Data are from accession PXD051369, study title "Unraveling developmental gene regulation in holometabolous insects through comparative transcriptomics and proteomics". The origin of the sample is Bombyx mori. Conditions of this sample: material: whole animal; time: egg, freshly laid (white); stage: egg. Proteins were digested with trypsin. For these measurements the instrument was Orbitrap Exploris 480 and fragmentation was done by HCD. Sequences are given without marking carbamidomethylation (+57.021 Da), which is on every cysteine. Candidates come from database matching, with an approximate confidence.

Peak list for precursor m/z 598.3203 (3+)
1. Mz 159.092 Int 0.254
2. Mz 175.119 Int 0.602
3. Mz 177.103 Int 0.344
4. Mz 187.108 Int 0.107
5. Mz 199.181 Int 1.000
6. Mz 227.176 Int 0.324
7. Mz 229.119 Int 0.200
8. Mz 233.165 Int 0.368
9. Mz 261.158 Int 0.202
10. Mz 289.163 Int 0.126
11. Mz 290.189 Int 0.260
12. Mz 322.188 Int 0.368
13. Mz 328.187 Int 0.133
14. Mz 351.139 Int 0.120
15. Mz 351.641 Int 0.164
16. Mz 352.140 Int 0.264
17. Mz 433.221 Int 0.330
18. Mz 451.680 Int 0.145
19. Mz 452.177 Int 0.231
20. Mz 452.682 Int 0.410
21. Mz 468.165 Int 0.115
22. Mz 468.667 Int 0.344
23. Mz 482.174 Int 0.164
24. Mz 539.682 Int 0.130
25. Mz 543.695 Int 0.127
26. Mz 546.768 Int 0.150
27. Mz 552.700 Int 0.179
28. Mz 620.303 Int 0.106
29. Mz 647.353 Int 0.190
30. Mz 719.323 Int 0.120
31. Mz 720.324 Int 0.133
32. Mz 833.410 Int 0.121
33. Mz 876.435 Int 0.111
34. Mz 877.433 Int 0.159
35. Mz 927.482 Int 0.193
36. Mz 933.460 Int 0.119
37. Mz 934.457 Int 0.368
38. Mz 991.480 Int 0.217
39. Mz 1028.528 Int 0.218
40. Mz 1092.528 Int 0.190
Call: LILDVFTGTQM[+15.9949]HFVR [very high]
PTMs: oxidation on M11
Molecular formula: C82H129N21O22S
Explained intensity: 39%
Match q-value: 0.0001
From protein: Glucose-6-phosphate 1-dehydrogenase (101746394, A0A8R2AV25)
Position in protein: 419-433
Species: Bombyx mori
Observed mass: 1791.939 Da
Ions assigned: 199.181 = a2; 175.119 = y1; 934.457 = y7; 227.176 = b2; 1028.528 = y9-CH4SO; 991.480 = y8; 927.482 = y8-CH4SO; 1092.528 = y9; 546.768 = y9++; 328.187 = internal LDV; 833.410 = y6; 620.303 = y10++